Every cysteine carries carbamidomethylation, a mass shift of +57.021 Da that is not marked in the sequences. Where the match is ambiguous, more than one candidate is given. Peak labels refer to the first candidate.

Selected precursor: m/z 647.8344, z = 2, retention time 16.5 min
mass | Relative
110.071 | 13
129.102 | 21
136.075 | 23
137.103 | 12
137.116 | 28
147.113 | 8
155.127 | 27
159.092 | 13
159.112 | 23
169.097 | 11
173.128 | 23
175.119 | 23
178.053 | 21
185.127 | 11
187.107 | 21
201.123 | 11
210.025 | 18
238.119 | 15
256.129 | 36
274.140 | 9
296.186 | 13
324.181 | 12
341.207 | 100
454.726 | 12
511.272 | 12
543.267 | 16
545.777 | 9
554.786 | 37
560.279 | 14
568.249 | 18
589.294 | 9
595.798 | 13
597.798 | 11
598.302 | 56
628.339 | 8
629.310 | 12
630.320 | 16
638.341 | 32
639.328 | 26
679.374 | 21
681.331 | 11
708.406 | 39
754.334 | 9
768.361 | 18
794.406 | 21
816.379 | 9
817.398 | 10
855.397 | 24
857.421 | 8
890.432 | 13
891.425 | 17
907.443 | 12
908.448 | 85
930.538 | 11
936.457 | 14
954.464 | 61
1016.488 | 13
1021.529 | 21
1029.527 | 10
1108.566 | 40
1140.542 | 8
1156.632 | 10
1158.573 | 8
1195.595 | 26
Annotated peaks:
y1-H2O: 137.12
y1: 155.13
imm(W): 159.09
a2: 159.11
b2-H2O: 169.10
internal SI-CO: 173.13
b2: 187.11
internal SI: 201.12
b3-H2O: 256.13
b3: 274.14
y2-NH3: 324.18
y2: 341.21
y7++: 454.73
y8++: 511.27
y4: 543.27
y9-H2O++: 545.78
y9++: 554.79
y10-H2O++: 589.29
y10++: 598.30
precursor-NH3++: 639.33
y5: 679.37
y6: 794.41
y7-H2O: 890.43
y7-NH3: 891.43
y7: 908.45
b9-H2O: 936.46
b9: 954.46
y8: 1021.53
y9: 1108.57
b10: 1140.54
y10: 1195.60
Best match: VSSINDK(+8.01)SDWK(+8.01)
Certainty: 99%
Chemical formula: C43[13C]12H87N11[15N]4O20 | Monoisotopic mass: 1293.6536 Da | Precursor error: +0.5 ppm | Share of listed intensity explained: 62% | Bonds covered: 9 of 10 | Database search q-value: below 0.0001 | Organism: Homo sapiens | Order taken from the database: S8-D9

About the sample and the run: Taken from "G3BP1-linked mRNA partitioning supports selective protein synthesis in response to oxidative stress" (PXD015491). Source species: Homo sapiens. The sample: strain: PC-3; material: cells; extract: streptavidin pull-down of APEX-biotinylated proteins; silac mix: light empty-vector APEX control and heavy APEX-G3BP1. Digested with trypsin. How were the spectra acquired? On Orbitrap Fusion Lumos, using HCD.